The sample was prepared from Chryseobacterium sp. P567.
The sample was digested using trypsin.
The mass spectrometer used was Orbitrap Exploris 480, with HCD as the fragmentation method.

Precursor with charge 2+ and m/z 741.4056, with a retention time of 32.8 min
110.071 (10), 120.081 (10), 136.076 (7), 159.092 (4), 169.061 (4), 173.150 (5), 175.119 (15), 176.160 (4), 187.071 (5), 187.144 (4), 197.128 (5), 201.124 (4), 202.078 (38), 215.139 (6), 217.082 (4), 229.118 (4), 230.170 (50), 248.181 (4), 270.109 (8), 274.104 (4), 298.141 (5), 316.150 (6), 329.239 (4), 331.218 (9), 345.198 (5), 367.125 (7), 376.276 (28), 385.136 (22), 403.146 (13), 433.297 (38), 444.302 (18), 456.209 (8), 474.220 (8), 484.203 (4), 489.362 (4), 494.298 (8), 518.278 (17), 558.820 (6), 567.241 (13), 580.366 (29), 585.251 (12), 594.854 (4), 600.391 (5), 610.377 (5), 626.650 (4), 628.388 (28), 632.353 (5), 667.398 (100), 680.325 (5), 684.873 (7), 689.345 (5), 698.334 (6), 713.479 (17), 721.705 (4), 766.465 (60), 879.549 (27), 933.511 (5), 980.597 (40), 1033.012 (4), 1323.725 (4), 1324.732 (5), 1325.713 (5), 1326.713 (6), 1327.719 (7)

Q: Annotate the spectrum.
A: 376.276 is y1 +K[TMT6plex], 433.297 is y2 +G, 580.366 is y3 +F, 667.398 is y4 +S, 766.465 is y5 +V, 879.549 is y6 +L, 980.597 is y7 +T, 187.071 is b2 +EG, 403.146 is b4 +TD, 169.061 is b2-H2O, 270.109 is b3-H2O, 385.136 is b4-H2O, 484.203 is b5-H2O, 585.251 is b6-H2O, 698.334 is b7-H2O, 187.144 is int(TL-CO), 197.128 is int(TL-H2O), 201.124 is int(VT), 215.139 is int(TL), 217.082 is int(TD), 274.104 is int(GTD), 298.141 is int(TDV-H2O), 316.150 is int(TDV), 120.081 is immonium F, 230.170 is cleaved tag

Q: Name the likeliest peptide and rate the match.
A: EGTDVTLVSFGK[TMT6plex] 99%

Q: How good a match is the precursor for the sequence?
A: Against the calculated m/z of 741.4061, the error is -0.7 ppm.

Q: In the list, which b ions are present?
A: b2 and b4.

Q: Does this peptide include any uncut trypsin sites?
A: Missed sites: 0.